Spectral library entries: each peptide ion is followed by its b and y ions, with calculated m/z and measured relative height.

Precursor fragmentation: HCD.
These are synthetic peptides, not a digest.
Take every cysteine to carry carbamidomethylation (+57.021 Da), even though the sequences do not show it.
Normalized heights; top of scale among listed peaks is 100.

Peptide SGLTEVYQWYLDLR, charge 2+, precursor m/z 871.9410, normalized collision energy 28
145.061[1] (b2) / 175.119[8] (y1) / 258.145[12] (b3) / 288.203[37] (y2) / 359.193[14] (b4)
403.230[15] (y3) / 488.235[19] (b5) / 516.314[14] (y4) / 587.304[18] (b6) / 679.377[28] (y5)
743.372[2] (y11²⁺) / 750.367[6] (b7) / 865.457[46] (y6) / 878.425[4] (b8) / 993.515[40] (y7)
1064.505[5] (b9) / 1156.579[100] (y8) / 1227.568[3] (b10) / 1255.647[38] (y9) / 1384.690[23] (y10)
1485.737[12] (y11)

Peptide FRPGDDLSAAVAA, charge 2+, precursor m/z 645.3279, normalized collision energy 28
161.092[40] (y2) / 304.177[11] (b2) / 331.198[4] (y4) / 401.198[4] (b7²⁺) / 444.714[16] (b8²⁺)
480.233[74] (b9²⁺) / 565.285[75] (b11²⁺) / 573.278[3] (b5) / 600.804[24] (b12²⁺) / 688.305[9] (b6)
801.389[8] (b7) / 888.421[11] (b8) / 889.426[4] (y10) / 959.458[100] (b9) / 986.479[3] (y11)
1129.564[35] (b11) / 1200.601[1] (b12)

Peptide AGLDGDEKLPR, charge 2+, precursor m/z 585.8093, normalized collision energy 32
129.066[11] (b2) / 175.119[15] (y1) / 242.150[24] (b3) / 272.172[82] (y2) / 321.700[9] (y5²⁺)
357.177[23] (b4) / 379.214[5] (y6²⁺) / 385.256[42] (y3) / 407.725[59] (y7²⁺) / 414.198[2] (b5)
465.238[81] (y8²⁺) / 513.351[38] (y4) / 521.780[62] (y9²⁺) / 529.225[7] (b6) / 550.291[81] (y10²⁺)
642.393[51] (y5) / 757.420[20] (y6) / 786.363[4] (b8) / 814.442[82] (y7) / 899.447[11] (b9)
929.469[100] (y8) / 1042.553[7] (y9) / 1099.574[4] (y10)

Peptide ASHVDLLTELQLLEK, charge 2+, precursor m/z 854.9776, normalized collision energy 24
147.113[8] (y1) / 276.155[25] (y2) / 296.135[58] (b3) / 389.239[17] (y3) / 395.204[58] (b4)
502.324[17] (y4) / 510.231[33] (b5) / 623.315[58] (b6) / 630.382[17] (y5) / 736.399[50] (b7)
743.466[17] (y6) / 775.943[100] (y13²⁺) / 819.459[17] (y14²⁺) / 837.446[25] (b8) / 872.509[17] (y7)
966.489[8] (b9) / 973.556[67] (y8) / 1079.573[17] (b10) / 1086.641[50] (y9) / 1199.725[25] (y10)
1207.632[17] (b11) / 1314.751[83] (y11) / 1320.716[17] (b12) / 1413.820[42] (y12) / 1433.800[8] (b13)
1562.842[8] (b14)

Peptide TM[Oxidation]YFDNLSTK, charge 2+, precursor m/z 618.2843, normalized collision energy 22
248.160[4] (y2) / 249.090[76] (b2) / 335.193[12] (y3) / 412.154[20] (b3) / 559.222[4] (b4)
562.320[8] (y5) / 567.760[16] (y9²⁺) / 677.346[16] (y6) / 824.415[28] (y7) / 987.478[100] (y8)

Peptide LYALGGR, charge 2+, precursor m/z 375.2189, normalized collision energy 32
175.119[11] (y1) / 232.140[2] (y2) / 277.155[15] (b2) / 289.162[17] (y3) / 348.192[3] (b3)
402.246[25] (y4) / 473.283[100] (y5) / 636.346[26] (y6)

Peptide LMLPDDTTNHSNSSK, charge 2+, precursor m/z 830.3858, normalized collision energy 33
147.113[4] (y1) / 234.145[3] (y2) / 245.132[67] (b2) / 321.177[4] (y3) / 358.216[4] (b3)
435.220[3] (y4) / 488.228[2] (y9²⁺) / 522.252[10] (y5) / 545.742[7] (y10²⁺) / 603.255[5] (y11²⁺)
613.280[1] (b11²⁺) / 651.781[100] (y12²⁺) / 659.311[9] (y6) / 708.323[28] (y13²⁺) / 773.354[5] (y7)
773.844[1] (y14²⁺) / 874.401[8] (y8) / 975.449[8] (y9) / 1090.476[10] (y10) / 1205.503[10] (y11)
1302.556[61] (y12) / 1415.640[6] (y13)

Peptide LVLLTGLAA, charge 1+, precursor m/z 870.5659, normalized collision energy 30
161.092[9] (y2) / 213.160[68] (b2) / 326.244[100] (b3) / 432.245[12] (y5) / 439.328[12] (b4)
540.376[14] (b5) / 597.397[49] (b6) / 710.481[16] (b7)

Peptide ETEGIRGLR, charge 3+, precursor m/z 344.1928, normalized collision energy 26
175.119[3] (y1) / 231.098[1] (b2) / 251.166[16] (y4²⁺) / 307.708[7] (y5²⁺) / 336.219[100] (y6²⁺)
345.224[5] (y3) / 400.741[64] (y7²⁺) / 451.264[15] (y8²⁺)

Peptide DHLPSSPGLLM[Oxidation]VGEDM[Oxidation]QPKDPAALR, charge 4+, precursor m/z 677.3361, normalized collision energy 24
253.093[7] (b2) / 366.177[14] (b3) / 396.188[3] (b8²⁺) / 452.730[13] (b9²⁺) / 509.272[24] (b10²⁺)
514.924[4] (y14³⁺) / 527.330[12] (y5) / 550.262[2] (b5) / 563.936[15] (y15³⁺) / 571.803[3] (y10²⁺)
582.790[34] (b11²⁺) / 601.631[21] (y16³⁺) / 629.316[6] (y11²⁺) / 632.324[10] (b12²⁺) / 637.294[7] (b6)
639.325[3] (y17³⁺) / 660.834[2] (b13²⁺) / 690.683[12] (y19³⁺) / 693.838[9] (y12²⁺) / 722.348[100] (y13²⁺)
771.883[59] (y14²⁺) / 781.056[6] (y22³⁺) / 791.368[17] (b8) / 818.750[2] (y23³⁺) / 845.400[55] (y15²⁺)
867.505[2] (y8) / 901.942[12] (y16²⁺) / 904.452[33] (b9) / 1017.536[11] (b10) / 1164.572[5] (b11)

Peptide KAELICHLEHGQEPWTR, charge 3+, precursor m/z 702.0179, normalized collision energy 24
175.119[22] (y1) / 200.139[15] (b2) / 329.182[12] (b3) / 426.723[12] (b7²⁺) / 442.266[8] (b4)
483.266[10] (b8²⁺) / 505.744[48] (y8²⁺) / 547.787[20] (b9²⁺) / 555.350[15] (b5) / 559.299[43] (y4)
570.265[20] (y9²⁺) / 616.316[32] (b10²⁺) / 626.807[15] (y10²⁺) / 644.827[18] (b11²⁺) / 688.341[20] (y5)
695.337[43] (y11²⁺) / 708.856[20] (b12²⁺) / 773.378[38] (b13²⁺) / 775.352[50] (y12²⁺) / 831.894[52] (y13²⁺)
852.440[8] (b7) / 873.421[38] (y7) / 888.436[38] (y14²⁺) / 952.957[62] (y15²⁺) / 988.476[100] (y16²⁺)
1010.480[18] (y8) / 1094.566[12] (b9) / 1139.523[10] (y9)

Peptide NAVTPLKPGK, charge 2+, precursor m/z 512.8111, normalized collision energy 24
147.113[1] (y1) / 186.087[52] (b2) / 285.156[71] (b3) / 301.187[19] (y3) / 320.213[11] (y6²⁺)
370.737[7] (y7²⁺) / 386.203[34] (b4) / 420.271[15] (y8²⁺) / 429.282[4] (y4) / 455.790[8] (y9²⁺)
542.366[2] (y5) / 639.419[76] (y6) / 724.435[2] (b7) / 740.466[100] (y7) / 839.535[34] (y8)

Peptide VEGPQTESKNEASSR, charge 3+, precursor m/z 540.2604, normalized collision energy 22
229.118[27] (b2) / 286.140[2] (b3) / 420.220[4] (y4) / 439.720[4] (y8²⁺) / 554.765[4] (y10²⁺)
600.281[2] (b11²⁺) / 667.321[7] (y12²⁺) / 695.831[100] (y13²⁺) / 760.353[20] (y14²⁺)

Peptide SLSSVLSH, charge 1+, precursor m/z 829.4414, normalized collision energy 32
156.077[71] (y1) / 201.123[25] (b2) / 243.109[100] (y2) / 288.155[12] (b3) / 356.193[66] (y3)
375.187[14] (b4) / 455.261[11] (y4) / 474.256[20] (b5) / 542.293[10] (y5) / 587.340[8] (b6)
629.325[15] (y6) / 674.372[6] (b7) / 742.409[1] (y7)